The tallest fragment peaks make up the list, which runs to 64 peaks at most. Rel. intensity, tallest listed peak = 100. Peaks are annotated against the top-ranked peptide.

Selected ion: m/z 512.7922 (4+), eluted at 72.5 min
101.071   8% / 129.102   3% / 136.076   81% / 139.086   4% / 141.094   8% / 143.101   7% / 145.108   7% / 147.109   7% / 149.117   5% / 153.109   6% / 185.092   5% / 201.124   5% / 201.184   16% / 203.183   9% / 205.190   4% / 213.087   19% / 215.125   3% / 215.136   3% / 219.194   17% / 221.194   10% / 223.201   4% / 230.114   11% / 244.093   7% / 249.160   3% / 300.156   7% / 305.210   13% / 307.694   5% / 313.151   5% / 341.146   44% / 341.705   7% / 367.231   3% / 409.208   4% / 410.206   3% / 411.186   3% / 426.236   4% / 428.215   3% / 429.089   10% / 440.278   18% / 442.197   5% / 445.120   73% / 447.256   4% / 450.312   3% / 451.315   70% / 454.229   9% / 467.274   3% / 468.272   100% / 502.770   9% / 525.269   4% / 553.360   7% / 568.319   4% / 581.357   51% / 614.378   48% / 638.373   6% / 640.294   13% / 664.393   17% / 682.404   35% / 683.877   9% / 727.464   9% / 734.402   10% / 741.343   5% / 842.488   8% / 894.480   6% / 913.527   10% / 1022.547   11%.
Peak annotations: 451.315 is y1 +K(+304.21); 614.378 is y2 +Y; 307.694 is y2^2+; 727.464 is y3 +L; 842.488 is y4 +D; 913.527 is y5 +A; 683.877 is y9^2+; 734.402 is y10^2+ +T; 468.272 is b1 +(+304.21)-Y; 581.357 is b2 +I; 682.404 is b3 +T; 894.480 is b5 +PD; 1022.547 is b6 +Q; 664.393 is b3-H2O; 440.278 is a1; 553.360 is a2; 185.092 is int PD-CO; 213.087 is int PD; 215.136 is int IT; 244.093 is int DQ; 300.156 is int LAD; 341.146 is int PDQ; 428.215 is int DQLA; 442.197 is int TPDQ; 454.229 is int PDQL; 525.269 is int PDQLA; 640.294 is int PDQLAD; 101.071 is Q immonium; 136.076 is Y immonium; 305.210 is whole tag
Best hit: (+304.21)-YITPDQLADLYK(+304.21), 99%
Formula: C81[13C]14H150N20[15N]2O27
Monoisotopic mass: 2047.1451 Da
Precursor error: -2.6 ppm
Intensity explained: 70%
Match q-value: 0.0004
Stretches of unproven order: P4-D5

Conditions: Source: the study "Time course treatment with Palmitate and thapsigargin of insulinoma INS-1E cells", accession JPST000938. Organism: Rattus rattus. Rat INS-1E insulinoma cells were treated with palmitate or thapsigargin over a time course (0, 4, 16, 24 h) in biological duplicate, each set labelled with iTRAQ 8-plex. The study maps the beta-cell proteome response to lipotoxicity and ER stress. Sample conditions: material: INS-1E insulinoma cells; strain: INS-1E. The peptides come from proteins digested with trypsin. The mass spectrometer used was LTQ Orbitrap Velos, with HCD as the fragmentation method.